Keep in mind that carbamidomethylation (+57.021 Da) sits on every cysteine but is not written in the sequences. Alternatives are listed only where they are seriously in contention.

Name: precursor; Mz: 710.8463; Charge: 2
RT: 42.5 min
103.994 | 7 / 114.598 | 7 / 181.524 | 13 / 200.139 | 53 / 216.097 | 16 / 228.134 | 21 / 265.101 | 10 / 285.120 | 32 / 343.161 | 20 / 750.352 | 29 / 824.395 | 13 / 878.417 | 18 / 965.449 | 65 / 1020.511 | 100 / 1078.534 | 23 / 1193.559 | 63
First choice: NIDLSQCTVNTR
Confidence in the match: strong, 90%
Modified residues: only the fixed ones | Chemical formula: C56H97N19O22S | Theoretical neutral mass: 1419.6776 Da | Error: +0.3 ppm | Explained intensity: 63% | Cleavages seen: 5 of 11 | Protein: Tat-binding family protein, putative (TGME49_261010, A0A125YT33) | Stretches of unproven order: N1-I2, C7-R12
Fragment annotation: [(200.139, "a2"), (216.097, "internal SQ"), (228.134, "b2"), (343.161, "b3"), (750.352, "y6"), (878.417, "y7"), (965.449, "y8"), (1078.534, "y9"), (1193.559, "y10")]

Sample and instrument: This sample is of Toxoplasma gondii ME49 origin. Sample conditions: strain: ME49; extract: in-gel tryptic digest. The proteins were cleaved with trypsin. What were the spectra measured on? Orbitrap Eclipse.